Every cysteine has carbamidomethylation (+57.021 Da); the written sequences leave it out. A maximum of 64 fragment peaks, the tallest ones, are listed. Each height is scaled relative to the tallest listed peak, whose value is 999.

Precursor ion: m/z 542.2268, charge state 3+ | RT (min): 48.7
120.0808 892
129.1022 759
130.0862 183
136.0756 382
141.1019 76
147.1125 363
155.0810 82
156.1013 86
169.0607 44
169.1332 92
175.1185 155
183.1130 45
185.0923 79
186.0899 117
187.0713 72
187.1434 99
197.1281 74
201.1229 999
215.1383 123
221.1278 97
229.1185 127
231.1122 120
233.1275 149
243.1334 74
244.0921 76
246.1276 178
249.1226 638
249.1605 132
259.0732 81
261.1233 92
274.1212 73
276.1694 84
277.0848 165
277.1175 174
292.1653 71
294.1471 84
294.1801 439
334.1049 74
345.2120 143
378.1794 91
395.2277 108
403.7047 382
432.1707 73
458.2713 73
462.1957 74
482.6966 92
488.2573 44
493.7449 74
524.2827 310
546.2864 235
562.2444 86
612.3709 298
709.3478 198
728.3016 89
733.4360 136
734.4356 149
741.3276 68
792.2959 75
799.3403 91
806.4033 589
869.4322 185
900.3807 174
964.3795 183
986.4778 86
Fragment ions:
* 147.11 = y1 +K
* 294.15 = y2 +M(ox)
* 562.24 = y4 +HM
* 792.30 = y6 +DD
* 432.17 = y7^2+ +A
* 964.38 = y8 +T
* 482.70 = y8^2+
* 229.12 = b2 +DI
* 129.10 = y1-18
* 130.09 = y1-17
* 277.12 = y2-17
* 728.30 = y6-64
* 799.34 = y7-64
* 900.38 = y8-64
* 201.12 = a2
* 334.10 = int M(ox)EG
Candidates:
#1 DIM(ox)EGVTADDHMM(ox)K | probable, 90%
#2 DIM(ox)EGVTADDHM(ox)MK | outside chance, 10%
These differ only in where the modification sits.
Formula: C64H105N17O26S3; Mass error: +0.4 ppm; Share of listed intensity explained: 31%; Cleavages seen: 7 of 13; Residues the ladder does not order: D1-I2, M3-V6, H11-M12

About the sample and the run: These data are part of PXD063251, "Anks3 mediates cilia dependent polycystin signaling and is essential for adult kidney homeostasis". The sample originates from Mus musculus. The sample: strain: Pkd1 flox/flox; Pax8rtTA; TetOCre; material: primary kidney cell culture; extract: anti-Anks3 immunoprecipitate, 75 kDa gel band. Proteins were proteolysed with trypsin. Which instrument? Q Exactive Plus.